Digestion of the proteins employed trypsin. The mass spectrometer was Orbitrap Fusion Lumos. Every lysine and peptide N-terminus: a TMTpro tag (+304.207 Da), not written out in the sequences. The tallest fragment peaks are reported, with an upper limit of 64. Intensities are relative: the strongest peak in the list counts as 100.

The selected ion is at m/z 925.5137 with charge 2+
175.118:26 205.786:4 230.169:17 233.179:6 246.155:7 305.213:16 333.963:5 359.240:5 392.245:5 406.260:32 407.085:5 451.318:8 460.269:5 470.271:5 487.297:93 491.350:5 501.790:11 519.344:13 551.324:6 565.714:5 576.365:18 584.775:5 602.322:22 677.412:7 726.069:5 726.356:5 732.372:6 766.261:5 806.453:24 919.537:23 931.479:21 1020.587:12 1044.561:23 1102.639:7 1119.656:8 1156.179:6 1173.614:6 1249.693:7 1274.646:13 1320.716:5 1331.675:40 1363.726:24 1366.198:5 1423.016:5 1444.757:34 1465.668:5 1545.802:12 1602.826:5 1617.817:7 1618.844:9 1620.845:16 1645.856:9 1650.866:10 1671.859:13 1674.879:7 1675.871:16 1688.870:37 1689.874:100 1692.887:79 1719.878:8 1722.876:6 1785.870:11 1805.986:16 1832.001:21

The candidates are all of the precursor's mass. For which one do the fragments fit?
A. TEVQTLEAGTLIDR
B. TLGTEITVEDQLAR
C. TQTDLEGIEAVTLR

The answer is B, TLGTEITVEDQLAR. The number of matched b and y ions is 3 for A, 20 for B and 3 for C.

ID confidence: 0.99
Peak assignments: y1 = 175.118 | y2 = 246.155 | whole tag = 305.213 | y3 = 359.240 | b1 = 406.260 | y4-NH3 = 470.271 | y4 = 487.297 | a2 = 491.350 | b2 = 519.344 | b3 = 576.365 | y5 = 602.322 | b4 = 677.412 | b5 = 806.453 | b6 = 919.537 | y8 = 931.479 | b7 = 1020.587 | y9 = 1044.561 | b8 = 1119.656 | y10 = 1173.614 | y11 = 1274.646 | y12 = 1331.675 | b10 = 1363.726 | y13 = 1444.757